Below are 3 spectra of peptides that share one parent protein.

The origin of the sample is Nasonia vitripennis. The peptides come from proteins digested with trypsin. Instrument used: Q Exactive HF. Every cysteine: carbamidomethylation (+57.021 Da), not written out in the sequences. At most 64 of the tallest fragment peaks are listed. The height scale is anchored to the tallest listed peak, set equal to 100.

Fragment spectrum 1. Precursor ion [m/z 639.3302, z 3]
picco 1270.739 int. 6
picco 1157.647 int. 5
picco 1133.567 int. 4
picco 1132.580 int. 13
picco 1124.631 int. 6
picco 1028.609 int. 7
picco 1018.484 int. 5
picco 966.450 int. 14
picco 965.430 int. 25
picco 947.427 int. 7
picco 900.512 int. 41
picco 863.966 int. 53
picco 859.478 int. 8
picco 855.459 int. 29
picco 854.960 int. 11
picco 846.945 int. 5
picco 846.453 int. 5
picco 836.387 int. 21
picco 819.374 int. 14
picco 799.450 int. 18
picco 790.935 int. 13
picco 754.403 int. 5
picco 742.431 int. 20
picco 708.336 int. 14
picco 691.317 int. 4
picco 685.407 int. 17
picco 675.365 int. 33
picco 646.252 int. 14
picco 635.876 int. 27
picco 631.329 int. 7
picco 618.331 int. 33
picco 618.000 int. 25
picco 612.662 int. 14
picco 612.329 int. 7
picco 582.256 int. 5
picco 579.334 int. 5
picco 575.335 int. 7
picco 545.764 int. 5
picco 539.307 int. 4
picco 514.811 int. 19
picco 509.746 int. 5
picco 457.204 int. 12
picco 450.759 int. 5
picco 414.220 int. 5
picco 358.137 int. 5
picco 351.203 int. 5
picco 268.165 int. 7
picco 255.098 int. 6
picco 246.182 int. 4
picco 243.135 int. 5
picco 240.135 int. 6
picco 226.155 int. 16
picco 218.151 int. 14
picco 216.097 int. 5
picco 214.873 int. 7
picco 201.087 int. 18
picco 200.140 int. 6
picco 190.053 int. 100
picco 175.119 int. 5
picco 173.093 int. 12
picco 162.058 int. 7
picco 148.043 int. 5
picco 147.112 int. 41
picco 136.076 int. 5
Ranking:
1. (+42.01)-M(+15.99)ENNVLEKPKPSSASVK (confidence 0.99)
Marked peaks:
y1	147.112
y2	246.182
y7	675.365
y9	900.512
y9^2	450.759
y10	1028.609
y10^2	514.811
y11	1157.647
y11^2	579.334
y12	1270.739
y12^2	635.876
y13^2	685.407
y14^2	742.431
y15^2	799.450
y16^2	863.966
b1	190.053
b5	646.252
y15-NH3^2	790.935
y16-H2O^2	854.960
y16-NH3^2	855.459
b2-CH4SO	255.098
b5-CH4SO	582.256
a1	162.058
p-CH4SO^3	618.000
internal KP	226.155
internal LE	243.135
internal ENN	358.137
internal ENNV	457.204
p-CH4SO^3 isotope	618.331
Apparently also in the isolation window: EAIEQQNDGFK/2 at m/z 639.80, with b2 201.087, y3 351.203, y6 708.336, y7 836.387, y8 965.430

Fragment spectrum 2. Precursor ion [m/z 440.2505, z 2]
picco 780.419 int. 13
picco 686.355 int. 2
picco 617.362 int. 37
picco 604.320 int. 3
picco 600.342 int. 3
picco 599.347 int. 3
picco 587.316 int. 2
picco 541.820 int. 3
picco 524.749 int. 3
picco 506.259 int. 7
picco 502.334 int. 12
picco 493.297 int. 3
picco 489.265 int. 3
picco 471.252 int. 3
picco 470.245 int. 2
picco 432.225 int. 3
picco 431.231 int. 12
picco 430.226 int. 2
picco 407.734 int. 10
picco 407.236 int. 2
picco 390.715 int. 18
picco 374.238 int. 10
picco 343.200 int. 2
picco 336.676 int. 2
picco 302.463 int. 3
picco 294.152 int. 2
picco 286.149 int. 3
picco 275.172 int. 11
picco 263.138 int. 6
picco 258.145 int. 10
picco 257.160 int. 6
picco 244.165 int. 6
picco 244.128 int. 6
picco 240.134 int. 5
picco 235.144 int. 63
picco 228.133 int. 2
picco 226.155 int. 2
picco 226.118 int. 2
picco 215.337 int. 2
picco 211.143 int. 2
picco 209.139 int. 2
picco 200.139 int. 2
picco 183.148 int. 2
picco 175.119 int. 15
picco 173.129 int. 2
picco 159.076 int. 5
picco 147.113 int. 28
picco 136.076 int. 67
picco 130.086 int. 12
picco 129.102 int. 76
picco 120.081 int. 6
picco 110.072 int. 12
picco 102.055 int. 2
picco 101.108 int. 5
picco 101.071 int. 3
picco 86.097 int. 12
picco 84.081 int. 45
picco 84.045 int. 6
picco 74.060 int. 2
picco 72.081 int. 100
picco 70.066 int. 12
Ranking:
1. VYDKVQK (confidence 0.99)
Marked peaks:
y1	147.113
y2	275.172
y3	374.238
y4	502.334
y5	617.362
y6	780.419
y6^2	390.715
b2	263.138
b4	506.259
y1-H2O	129.102
y1-NH3	130.086
y2-H2O	257.160
y2-NH3	258.145
y5-H2O	599.347
b5-H2O	587.316
a2	235.144
internal VQ-CO	200.139
internal VQ	228.133
internal DK	244.128
internal DKV	343.200
internal DKVQ	471.252
imm. V	72.081
imm. Q-NH3	84.045
imm. K-NH3	84.081
imm. Q	101.071
imm. K	101.108
imm. Y	136.076

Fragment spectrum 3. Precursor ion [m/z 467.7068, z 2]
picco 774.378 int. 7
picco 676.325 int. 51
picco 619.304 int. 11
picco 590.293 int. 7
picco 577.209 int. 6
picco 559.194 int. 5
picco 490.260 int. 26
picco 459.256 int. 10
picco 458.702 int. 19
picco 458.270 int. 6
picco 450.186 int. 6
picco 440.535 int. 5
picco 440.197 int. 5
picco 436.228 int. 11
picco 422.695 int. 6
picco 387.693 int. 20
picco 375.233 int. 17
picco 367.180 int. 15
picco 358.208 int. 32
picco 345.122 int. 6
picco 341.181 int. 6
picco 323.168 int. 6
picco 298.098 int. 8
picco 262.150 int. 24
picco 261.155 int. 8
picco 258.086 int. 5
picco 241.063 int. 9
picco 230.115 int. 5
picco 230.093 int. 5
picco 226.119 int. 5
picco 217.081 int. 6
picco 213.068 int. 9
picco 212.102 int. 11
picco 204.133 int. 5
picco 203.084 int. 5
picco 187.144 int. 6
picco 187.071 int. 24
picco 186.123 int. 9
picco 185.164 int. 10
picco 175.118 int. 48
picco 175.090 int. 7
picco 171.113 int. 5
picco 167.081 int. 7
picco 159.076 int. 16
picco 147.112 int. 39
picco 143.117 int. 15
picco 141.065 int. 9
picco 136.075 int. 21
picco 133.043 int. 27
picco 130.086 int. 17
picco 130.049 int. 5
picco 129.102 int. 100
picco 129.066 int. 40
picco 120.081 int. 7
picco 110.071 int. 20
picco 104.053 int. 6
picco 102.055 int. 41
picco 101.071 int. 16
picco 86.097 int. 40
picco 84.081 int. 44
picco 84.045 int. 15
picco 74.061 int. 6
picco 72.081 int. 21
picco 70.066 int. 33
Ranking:
1. CPSMTPNK (confidence 0.90)
Marked peaks:
y1	147.112
y2	261.155
y3	358.208
y4	459.256
y5	590.293
y7	774.378
y7^2	387.693
b2	258.086
b3	345.122
b5	577.209
y1-H2O	129.102
y1-NH3	130.086
y3-NH3	341.181
b5-H2O	559.194
a1	133.043
a2	230.093
p-H2O^2	458.702
imm. P	70.066
imm. T	74.061
imm. K-NH3	84.081
imm. M	104.053
Apparently also in the isolation window: AGEGEDLSR/2 at m/z 467.22, with b2 129.066, y1 175.118, y2 262.150, y3 375.233, y4 490.260, y5 619.304, y6 676.325

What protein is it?
Glycylpeptide N-tetradecanoyltransferase (A0A7M7QFJ6).

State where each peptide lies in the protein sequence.
MENNVLEKPKPSSASVK (1-17), VYDKVQK (231-237), CPSMTPNK (480-487).

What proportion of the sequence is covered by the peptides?
In residues: 32 of 493, or 6%.